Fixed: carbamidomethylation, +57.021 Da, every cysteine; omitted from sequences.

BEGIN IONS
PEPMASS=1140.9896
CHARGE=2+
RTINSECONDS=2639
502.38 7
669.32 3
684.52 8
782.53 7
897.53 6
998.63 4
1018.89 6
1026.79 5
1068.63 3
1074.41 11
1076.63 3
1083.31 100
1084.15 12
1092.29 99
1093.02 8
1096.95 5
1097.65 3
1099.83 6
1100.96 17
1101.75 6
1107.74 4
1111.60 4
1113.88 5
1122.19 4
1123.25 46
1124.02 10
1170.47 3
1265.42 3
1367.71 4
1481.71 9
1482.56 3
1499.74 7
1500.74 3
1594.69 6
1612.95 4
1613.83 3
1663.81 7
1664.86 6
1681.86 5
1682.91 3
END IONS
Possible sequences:
1. EVCVSGGDHTQLTDLS[Phospho]PEEK | high
Modified residues: phosphorylation on S16 | Calculated mass: 2279.9617 Da | Error: +1.3 ppm | Explained intensity: 42% | From protein: A-kinase anchor protein 12 (Akap12, Q9WTQ5) | Position in protein: 452-471 | Protein's organism: Mus musculus
Peaks accounted for: {"1092.29": "parent-H3PO4++", "1481.71": "b14-H2O", "684.52": "y6-H3PO4", "1499.74": "b14", "502.38": "y4", "782.53": "y6", "1594.69": "b15-H2O", "897.53": "y7", "1681.86": "b16-H3PO4", "1612.95": "b15", "998.63": "y8", "1111.60": "y9", "1367.71": "b13-NH3", "1500.74": "b14 iso1", "1613.83": "b15 iso1", "1482.56": "b14-H2O iso1", "1682.91": "b16-H3PO4 iso1", "1170.47": "b11", "1076.63": "y19++", "669.32": "y5"}

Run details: Species: Mus musculus. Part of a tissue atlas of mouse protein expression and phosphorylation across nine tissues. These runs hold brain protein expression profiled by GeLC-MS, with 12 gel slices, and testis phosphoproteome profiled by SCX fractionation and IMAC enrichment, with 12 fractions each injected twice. Sample conditions: run type: fraction series; material: brain; extract: whole proteome, in-gel tryptic digest; fraction: 2. Digest: trypsin. Instrument = LTQ Orbitrap; fragmentation = CID. Expect fragment mass errors of up to 0.5 m/z.